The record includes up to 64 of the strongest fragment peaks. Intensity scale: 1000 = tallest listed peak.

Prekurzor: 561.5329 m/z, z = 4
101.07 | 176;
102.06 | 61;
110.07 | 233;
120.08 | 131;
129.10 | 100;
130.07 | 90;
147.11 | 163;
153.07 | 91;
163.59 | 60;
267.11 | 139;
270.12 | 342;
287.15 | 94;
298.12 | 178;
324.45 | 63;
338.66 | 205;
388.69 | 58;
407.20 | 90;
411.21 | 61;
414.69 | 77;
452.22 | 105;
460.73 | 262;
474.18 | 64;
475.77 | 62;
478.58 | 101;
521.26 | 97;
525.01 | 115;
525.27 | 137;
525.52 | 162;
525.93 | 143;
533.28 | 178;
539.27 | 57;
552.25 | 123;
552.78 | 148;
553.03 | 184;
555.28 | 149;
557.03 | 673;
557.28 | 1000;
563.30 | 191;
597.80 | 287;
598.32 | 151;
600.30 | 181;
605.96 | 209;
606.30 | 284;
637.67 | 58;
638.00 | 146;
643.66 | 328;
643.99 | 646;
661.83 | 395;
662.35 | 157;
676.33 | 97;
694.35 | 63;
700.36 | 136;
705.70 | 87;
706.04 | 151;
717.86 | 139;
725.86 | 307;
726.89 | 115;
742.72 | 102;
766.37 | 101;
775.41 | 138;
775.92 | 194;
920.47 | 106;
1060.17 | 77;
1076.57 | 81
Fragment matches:
- b4, 557.28
- precursor-H2O^4, 557.03
- y15^3 isotope, 643.99
- y10^2, 661.83
- y15^3, 643.66
- y11^2, 725.86
- y9^2, 597.80
- y14^3 isotope, 606.30
- imm. H, 110.07
- y14^3, 605.96
- b5-H2O^2, 338.66
- y12^2 isotope, 775.92
- y8^2, 533.28
- b2-NH3, 298.12
- a1, 101.07
- y1, 147.11
- int. EH, 267.11
- y12^2, 775.41
- b8^2, 525.27
- b7-H2O^2, 452.22
- y1-H2O, 129.10
- b5-H2O, 676.33
- a2, 287.15
- y7^2, 475.77
- imm. E, 102.06
- b3-NH3, 411.21
- b6-NH3^2, 388.69
- b4-H2O, 539.27
Best hit: QWLEHVQQEDEHQRPRK - very high
Modified residues: none
Protein: Intersectin-1 (ITSN1, Q15811)
Protein's organism: Homo sapiens

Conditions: The biological material was derived from Homo sapiens. The peptides come from proteins digested with trypsin. Dissociation method: HCD.